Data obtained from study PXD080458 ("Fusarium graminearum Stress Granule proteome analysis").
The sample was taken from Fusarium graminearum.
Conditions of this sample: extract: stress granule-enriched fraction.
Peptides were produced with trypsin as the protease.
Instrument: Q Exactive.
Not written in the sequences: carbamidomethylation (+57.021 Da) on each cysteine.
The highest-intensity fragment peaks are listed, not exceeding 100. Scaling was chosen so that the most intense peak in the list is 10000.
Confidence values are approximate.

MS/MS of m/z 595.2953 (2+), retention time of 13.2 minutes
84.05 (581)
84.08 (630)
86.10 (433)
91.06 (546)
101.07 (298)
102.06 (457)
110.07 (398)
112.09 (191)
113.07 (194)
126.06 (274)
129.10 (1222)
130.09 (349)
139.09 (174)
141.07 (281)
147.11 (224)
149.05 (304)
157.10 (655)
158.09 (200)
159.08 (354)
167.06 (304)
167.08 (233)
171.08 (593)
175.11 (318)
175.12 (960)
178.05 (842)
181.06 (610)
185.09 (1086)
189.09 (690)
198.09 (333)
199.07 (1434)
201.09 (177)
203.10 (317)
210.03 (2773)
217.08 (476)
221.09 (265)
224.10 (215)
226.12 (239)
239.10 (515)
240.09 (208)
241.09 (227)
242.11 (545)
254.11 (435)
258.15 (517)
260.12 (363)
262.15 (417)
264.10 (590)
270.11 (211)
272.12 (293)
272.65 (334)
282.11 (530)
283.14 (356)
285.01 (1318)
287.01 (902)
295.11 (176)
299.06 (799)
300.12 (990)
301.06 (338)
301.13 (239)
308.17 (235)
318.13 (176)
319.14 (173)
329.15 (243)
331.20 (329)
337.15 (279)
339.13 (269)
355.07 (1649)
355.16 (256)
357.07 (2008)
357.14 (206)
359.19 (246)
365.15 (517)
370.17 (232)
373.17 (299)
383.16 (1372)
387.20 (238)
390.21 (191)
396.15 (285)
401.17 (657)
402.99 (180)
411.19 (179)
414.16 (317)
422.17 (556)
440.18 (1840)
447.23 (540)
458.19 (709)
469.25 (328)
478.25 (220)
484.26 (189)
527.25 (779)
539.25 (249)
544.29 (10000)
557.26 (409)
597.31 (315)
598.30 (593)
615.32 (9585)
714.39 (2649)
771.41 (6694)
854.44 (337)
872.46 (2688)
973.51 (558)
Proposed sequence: ESTTGVAPGQSR
Chance of being right: 99%
Mods: none | Molecular formula: C47H80N16O20 | Bonds covered: 10 of 11 | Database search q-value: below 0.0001 | Precursor neutral mass: 1188.576 Da
Peak identities: 84.05 (imm(E-18)) | 101.07 (imm(Q)) | 102.06 (a1) | 112.09 (imm(R-17)) | 129.10 (int. GV-28) | 141.07 (int. TG-18) | 157.10 (int. GV) | 158.09 (y1-17) | 159.08 (int. TG) | 175.11 (int. TT-28) | 175.12 (y1) | 185.09 (int. TT-18) | 189.09 (a2) | 199.07 (b2-18) | 203.10 (int. TT) | 217.08 (b2) | 226.12 (int. APG) | 242.11 (int. TTG-18) | 258.15 (int. TGV) | 260.12 (int. TTG) | 262.15 (y2) | 283.14 (int. PGQ) | 300.12 (b3-18) | 308.17 (y6(2+)) | 318.13 (b3) | 359.19 (int. TTGV) | 370.17 (int. PGQS) | 390.21 (y3) | 401.17 (b4-18) | 447.23 (y4) | 458.19 (b5-18) | 478.25 (y10-18(2+)) | 527.25 (y5-17) | 544.29 (y5) | 557.26 (b6-18) | 597.31 (y6-18) | 598.30 (y6-17) | 615.32 (y6) | 714.39 (y7) | 771.41 (y8) | 854.44 (y9-18) | 872.46 (y9) | 973.51 (y10)